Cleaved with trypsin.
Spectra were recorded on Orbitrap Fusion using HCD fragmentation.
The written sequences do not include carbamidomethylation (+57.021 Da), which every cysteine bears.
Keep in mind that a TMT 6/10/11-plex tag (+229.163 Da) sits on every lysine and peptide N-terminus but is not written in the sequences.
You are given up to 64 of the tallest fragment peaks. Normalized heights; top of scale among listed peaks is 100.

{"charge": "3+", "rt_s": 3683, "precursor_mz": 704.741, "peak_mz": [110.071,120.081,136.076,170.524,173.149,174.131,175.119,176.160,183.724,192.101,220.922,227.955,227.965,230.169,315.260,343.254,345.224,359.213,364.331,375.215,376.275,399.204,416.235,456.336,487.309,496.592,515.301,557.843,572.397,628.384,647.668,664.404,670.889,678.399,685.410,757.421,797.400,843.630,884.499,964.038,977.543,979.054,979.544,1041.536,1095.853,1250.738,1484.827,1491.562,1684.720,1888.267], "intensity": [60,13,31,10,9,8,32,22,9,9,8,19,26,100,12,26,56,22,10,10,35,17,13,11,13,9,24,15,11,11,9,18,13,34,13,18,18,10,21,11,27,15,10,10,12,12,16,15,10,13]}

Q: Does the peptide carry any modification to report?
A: Nope.

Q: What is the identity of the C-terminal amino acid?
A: The residue is arginine (R).

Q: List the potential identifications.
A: EGVIGSPEKPLSDLGR, probability 0.99

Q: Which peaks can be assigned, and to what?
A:
175.119  y1
230.169  tag ion
345.224  y3
359.213  b1
416.235  b2
487.309  a3
515.301  b3
557.843  y8²⁺
628.384  b4
670.889  y10²⁺
678.399  b9²⁺
685.410  b5
757.421  y7
884.499  b13²⁺
1484.827  y12

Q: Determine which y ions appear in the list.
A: y1, y3, y7, y8, y10 and y12.

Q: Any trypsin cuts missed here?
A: Missed cleavages: none.

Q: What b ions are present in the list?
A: b1, b2, b3, b4, b5, b9 and b13.

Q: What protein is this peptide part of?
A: Histone acetyltransferase MOF (mof, O02193), residues 707 to 722.